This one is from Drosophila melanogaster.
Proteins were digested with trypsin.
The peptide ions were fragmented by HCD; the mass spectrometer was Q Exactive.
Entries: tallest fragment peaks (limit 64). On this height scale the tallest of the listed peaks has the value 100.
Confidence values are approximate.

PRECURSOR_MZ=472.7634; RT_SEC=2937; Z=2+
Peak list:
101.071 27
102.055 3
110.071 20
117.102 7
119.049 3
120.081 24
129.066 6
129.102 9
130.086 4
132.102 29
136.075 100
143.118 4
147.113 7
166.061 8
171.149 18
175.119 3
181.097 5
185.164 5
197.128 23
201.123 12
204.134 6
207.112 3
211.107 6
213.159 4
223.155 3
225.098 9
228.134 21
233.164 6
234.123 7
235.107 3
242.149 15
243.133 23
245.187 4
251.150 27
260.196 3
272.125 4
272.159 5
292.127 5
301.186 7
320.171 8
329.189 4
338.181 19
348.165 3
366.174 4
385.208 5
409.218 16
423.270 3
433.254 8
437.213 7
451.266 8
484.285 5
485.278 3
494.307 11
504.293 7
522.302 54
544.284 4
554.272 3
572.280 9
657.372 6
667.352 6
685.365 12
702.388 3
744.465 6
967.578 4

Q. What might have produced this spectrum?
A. IHSLAYQI (99%)

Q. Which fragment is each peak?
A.
- 136.08: imm. Y
- 522.30: b5
- 132.10: y1
- 101.07: imm. Q
- 251.15: b2
- 243.13: y2-NH3
- 110.07: imm. H
- 338.18: b3
- 409.22: int(HSLA)
- 242.15: y2-H2O
- 201.12: int(SL)
- 685.37: b6
- 494.31: a5
- 225.10: int(HS)
- 320.17: b3-H2O
- 433.25: b4-H2O
- 451.27: b4
- 504.29: b5-H2O
- 657.37: a6
- 667.35: b6-H2O
- 272.16: int(SLA)
- 292.13: int(YQ)
- 235.11: int(AY)
- 223.16: a2
- 207.11: int(AY-CO)
- 423.27: a4

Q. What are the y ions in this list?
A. y1.

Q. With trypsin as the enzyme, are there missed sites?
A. Missed cleavages: none.